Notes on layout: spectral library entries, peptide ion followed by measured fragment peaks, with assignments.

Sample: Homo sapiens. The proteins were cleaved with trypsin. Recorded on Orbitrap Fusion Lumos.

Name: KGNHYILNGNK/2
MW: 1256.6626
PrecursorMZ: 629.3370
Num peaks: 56
129.102 100 y1-H2O
130.086 17 y1-NH3
131.117 22
131.676 5
147.112 26 y1
175.120 9
178.142 7
207.650 6
225.123 10
226.121 15
242.149 23
244.130 8 y2-NH3
261.155 17 y2
262.139 7
283.139 15 b3-NH3
300.166 10 b3
301.126 7
309.130 8 internal GNH
318.177 22 y3
400.170 7
419.214 6 b4-H2O
432.221 21 y4
437.226 25 b4
442.241 13
445.326 7
527.296 7 internal HYIL
528.273 10 y5-NH3
536.782 8 y9²⁺
545.304 23 y5
548.267 10
556.284 18 b10²⁺
565.294 11 y10²⁺
583.262 9 b5-NH3
600.289 29 b5
611.821 22
620.335 28 precursor-H2O²⁺
620.828 67 precursor-NH3²⁺
658.390 19 y6
659.385 8
685.380 13 a6
713.379 28 b6
788.439 8
821.452 26 y7
826.458 25 b7
827.446 12
843.340 12
914.377 13
940.490 12 b8
958.512 17 y8
980.468 8
997.531 12 b9
1015.422 40
1082.603 10
1111.568 18 b10
1112.552 24 y10-NH3
1129.569 18 y10
Match probability: 99%

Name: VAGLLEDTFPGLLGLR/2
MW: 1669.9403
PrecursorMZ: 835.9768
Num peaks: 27
138.786 9
141.506 8
143.118 12 a2
165.395 10
171.112 15 b2
175.118 39 y1
178.192 21
201.121 12
208.521 10
228.133 45 b3
242.148 14 internal AGL
278.584 14
313.222 35 a4
327.235 14
341.218 16 b4
355.236 16 internal AGLL
379.008 13
388.717 13
395.757 13
548.357 26
725.465 85 y7
872.538 22 y8
973.578 44 y9
1088.609 50 y10
1217.652 100 y11
1330.730 74 y12
1637.217 14
Match probability: 99%

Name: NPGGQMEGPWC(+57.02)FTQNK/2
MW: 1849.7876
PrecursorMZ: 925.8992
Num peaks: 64
175.118 27
184.108 17 a2
195.076 25 b2-NH3
212.103 51 b2
235.069 17
243.109 14 internal QN
246.126 27
252.097 17 b3-NH3
261.156 33 y2
309.118 20 b4-NH3
340.162 43 internal PGGQ
343.171 17
361.199 26
369.140 18
372.189 16 y3-NH3
378.141 17
389.216 17 y3
420.153 21
426.163 74
437.182 33 b5-NH3
454.203 27 b5
471.201 38 internal PGGQM
474.283 24
490.261 51 y4
497.197 18
602.237 18
602.339 28
637.332 30 y5
692.844 12
693.356 15
739.400 47
797.357 47 y6
798.371 13
812.378 14
852.482 21
860.359 16 y15-NH3²⁺
868.882 19 y15²⁺
869.364 33
916.921 20
981.528 24
988.474 19
989.496 15
1063.479 12 y8-NH3
1080.498 48 y8
1101.588 14
1110.558 26
1111.580 14
1120.494 19 y9-NH3
1132.513 17
1137.512 100 y9
1142.647 14
1224.589 25
1248.533 24 y10-H2O
1266.551 48 y10
1328.664 12
1335.626 13
1353.644 29
1354.673 16
1384.677 15
1385.698 19
1397.596 46 y11
1446.477 12
1582.682 19 y13
1639.683 14 y14
Match probability: 99%